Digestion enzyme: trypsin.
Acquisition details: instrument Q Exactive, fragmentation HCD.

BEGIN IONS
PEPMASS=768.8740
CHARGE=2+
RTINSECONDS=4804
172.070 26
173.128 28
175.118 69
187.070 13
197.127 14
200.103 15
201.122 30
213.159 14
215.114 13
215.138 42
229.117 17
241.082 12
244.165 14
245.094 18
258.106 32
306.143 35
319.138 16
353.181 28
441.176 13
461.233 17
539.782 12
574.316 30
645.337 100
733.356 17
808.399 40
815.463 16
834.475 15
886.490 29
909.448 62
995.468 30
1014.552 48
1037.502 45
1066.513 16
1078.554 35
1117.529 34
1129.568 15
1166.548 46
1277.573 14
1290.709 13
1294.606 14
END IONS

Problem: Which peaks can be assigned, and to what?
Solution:
- 175.118: y1
- 645.337: y5
- 808.399: y6
- 909.448: y7
- 1037.502: y8
- 1166.548: y9
- 1294.606: y10
- 1277.573: y10-NH3
- 353.181: b3-H2O
- 215.138: a2
- 258.106: int QE

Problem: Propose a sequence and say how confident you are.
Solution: {"ELQEQTYPEMLR": 0.99}

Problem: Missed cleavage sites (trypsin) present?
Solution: No missed cleavages.

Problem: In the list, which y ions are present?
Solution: y1, y5, y6, y7, y8, y9 and y10.